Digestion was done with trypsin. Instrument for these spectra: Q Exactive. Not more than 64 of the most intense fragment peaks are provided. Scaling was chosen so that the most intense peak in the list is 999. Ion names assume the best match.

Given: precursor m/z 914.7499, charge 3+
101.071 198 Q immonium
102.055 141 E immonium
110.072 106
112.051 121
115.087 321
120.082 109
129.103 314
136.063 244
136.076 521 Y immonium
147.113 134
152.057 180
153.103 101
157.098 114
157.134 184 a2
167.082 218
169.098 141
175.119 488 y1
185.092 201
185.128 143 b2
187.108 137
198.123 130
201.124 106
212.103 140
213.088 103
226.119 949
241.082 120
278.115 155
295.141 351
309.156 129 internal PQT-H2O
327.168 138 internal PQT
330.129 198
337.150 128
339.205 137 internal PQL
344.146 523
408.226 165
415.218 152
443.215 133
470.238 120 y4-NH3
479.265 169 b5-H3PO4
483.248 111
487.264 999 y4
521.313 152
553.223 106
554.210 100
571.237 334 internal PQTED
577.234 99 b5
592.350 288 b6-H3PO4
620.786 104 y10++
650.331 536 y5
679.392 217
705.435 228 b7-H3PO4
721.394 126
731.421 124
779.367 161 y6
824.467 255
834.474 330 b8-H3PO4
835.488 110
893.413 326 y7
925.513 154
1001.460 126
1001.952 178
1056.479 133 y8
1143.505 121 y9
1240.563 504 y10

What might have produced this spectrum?
#1 AIS(+79.97)PQLLEPQTEDPSYNEYPSQR, 99%

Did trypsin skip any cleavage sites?
It has none.

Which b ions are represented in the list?
b2 and b5.

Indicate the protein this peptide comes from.
Rho GTPase activator, variant 1 (NCU10647, V5IPV2), residues 174 to 196.